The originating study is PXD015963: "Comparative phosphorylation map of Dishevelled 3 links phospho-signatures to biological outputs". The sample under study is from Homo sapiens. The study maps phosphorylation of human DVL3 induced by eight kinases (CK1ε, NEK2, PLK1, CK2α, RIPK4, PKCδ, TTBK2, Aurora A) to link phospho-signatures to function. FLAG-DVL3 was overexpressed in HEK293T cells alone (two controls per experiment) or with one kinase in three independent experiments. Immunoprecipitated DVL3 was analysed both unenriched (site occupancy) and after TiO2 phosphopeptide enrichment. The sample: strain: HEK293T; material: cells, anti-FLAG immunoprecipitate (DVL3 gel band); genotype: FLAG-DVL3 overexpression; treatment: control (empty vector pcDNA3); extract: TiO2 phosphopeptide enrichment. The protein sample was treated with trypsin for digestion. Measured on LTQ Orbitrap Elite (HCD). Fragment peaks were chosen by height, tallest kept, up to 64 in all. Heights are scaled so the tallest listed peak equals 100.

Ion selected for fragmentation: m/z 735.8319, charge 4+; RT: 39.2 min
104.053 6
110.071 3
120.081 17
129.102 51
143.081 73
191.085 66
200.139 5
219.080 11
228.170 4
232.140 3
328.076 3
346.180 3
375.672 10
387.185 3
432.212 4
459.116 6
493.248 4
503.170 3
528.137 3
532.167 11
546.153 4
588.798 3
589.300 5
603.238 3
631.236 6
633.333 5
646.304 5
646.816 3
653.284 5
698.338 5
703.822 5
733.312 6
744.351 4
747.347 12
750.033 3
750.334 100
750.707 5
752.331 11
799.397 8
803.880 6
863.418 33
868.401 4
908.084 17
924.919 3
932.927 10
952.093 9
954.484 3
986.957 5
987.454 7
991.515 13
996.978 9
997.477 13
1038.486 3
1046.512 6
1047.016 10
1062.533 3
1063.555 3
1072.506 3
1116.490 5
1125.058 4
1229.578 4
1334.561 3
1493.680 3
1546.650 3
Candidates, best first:
1) SMD[Dehydrated]DDFGVVKEEISDDNAKLPC[Carbamidomethyl]FNGR 0.30
2) SMDDD[Dehydrated]FGVVKEEISDDNAKLPC[Carbamidomethyl]FNGR 0.30
3) SMDD[Dehydrated]DFGVVKEEISDDNAKLPC[Carbamidomethyl]FNGR 0.30
Fragment assignments (top candidate):
immonium M: 104.053
immonium F: 120.081
a2: 191.085
AK internal: 200.139
b2: 219.080
VK internal: 228.170
y2: 232.140
D[Dehydrated]DD internal: 328.076
y3: 346.180
y6^2: 375.672
KEE internal: 387.185
y7^2: 432.212
MD[Dehydrated]DD internal: 459.116
y4: 493.248
b5-H2O: 528.137
b5: 546.153
y10^2: 588.798
y10^2 13C: 589.300
y11^2: 646.304
y5: 653.284
y12^2: 703.822
y6-NH3: 733.312
y13^2: 747.347
y20^3: 750.033
y6: 750.334
y14^2: 803.880
y7: 863.418
y15^2: 868.401
y24^3: 908.084
y16^2: 932.927
y8: 991.515
y17^2: 996.978
y17^2 13C: 997.477
y18^2: 1046.512
y18^2 13C: 1047.016
y9: 1062.533
b12: 1334.561
y13: 1493.680